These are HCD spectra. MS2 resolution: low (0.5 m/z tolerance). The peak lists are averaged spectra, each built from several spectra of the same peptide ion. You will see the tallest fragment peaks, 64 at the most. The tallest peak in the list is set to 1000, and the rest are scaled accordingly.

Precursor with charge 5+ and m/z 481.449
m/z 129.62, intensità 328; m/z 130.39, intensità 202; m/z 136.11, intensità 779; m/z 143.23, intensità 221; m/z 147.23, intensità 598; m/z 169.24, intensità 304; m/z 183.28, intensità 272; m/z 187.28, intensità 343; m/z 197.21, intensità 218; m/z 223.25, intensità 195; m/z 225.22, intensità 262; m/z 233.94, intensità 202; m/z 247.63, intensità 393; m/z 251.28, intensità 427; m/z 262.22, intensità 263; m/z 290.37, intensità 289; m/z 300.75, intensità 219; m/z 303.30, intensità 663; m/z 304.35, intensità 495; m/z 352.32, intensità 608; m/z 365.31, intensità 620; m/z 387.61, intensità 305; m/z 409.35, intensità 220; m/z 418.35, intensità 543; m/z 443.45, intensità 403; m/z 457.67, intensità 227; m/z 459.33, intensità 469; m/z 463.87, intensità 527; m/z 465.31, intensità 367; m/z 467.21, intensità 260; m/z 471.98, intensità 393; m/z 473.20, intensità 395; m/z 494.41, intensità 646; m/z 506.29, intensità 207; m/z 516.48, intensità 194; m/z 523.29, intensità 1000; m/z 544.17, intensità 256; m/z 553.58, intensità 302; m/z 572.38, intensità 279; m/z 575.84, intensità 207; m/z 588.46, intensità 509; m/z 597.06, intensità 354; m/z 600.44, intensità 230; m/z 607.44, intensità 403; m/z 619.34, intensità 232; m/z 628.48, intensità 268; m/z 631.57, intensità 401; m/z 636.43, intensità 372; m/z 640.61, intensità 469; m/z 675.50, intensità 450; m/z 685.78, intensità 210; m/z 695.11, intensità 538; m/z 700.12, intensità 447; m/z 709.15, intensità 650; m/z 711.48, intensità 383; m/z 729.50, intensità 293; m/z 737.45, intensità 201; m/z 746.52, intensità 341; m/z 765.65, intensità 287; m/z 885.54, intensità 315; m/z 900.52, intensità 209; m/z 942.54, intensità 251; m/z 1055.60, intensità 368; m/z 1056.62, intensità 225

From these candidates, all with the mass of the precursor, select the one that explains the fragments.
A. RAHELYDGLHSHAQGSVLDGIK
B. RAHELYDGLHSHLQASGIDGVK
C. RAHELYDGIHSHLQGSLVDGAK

Choice B (RAHELYDGLHSHLQASGIDGVK).

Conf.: 99%
Identified fragments:
136.11 → imm Y
303.30 → y3
709.15 → b12²⁺
494.41 → b4 or y10²⁺
365.31 → b3
147.23 → y1
418.35 → y4
588.46 → y6
640.61 → b11²⁺
675.50 → y7
443.45 → b7²⁺
607.44 → b5
473.20 → b12³⁺
471.98 → b8²⁺
1055.60 → b9
597.06 → b10²⁺
746.52 → y8
885.54 → b7
729.50 → y8-NH3
765.65 → b13²⁺
183.28 → b3²⁺
942.54 → b8
1056.62 → b9 iso1